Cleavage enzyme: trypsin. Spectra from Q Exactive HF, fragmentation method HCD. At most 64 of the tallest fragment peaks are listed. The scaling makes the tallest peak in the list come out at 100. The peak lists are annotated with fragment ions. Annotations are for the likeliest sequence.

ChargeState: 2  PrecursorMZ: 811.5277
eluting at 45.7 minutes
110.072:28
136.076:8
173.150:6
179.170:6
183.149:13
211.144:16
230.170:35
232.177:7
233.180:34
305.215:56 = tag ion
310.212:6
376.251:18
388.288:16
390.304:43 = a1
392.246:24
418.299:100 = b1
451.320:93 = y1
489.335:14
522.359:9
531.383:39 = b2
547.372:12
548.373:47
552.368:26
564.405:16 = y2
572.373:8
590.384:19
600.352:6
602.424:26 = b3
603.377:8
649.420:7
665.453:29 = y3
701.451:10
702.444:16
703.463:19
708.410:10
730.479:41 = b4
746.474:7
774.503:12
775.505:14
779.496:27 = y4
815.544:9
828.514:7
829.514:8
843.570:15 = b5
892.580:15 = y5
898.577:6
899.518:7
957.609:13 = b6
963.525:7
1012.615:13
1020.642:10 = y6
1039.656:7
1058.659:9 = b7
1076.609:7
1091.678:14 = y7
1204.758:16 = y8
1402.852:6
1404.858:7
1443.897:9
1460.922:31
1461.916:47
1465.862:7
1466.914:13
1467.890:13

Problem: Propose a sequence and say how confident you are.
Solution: [+304.2071]-IIAQINTLK[+304.2071] (prob. 99%)

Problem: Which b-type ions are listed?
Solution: b1, b2, b3, b4, b5, b6 and b7.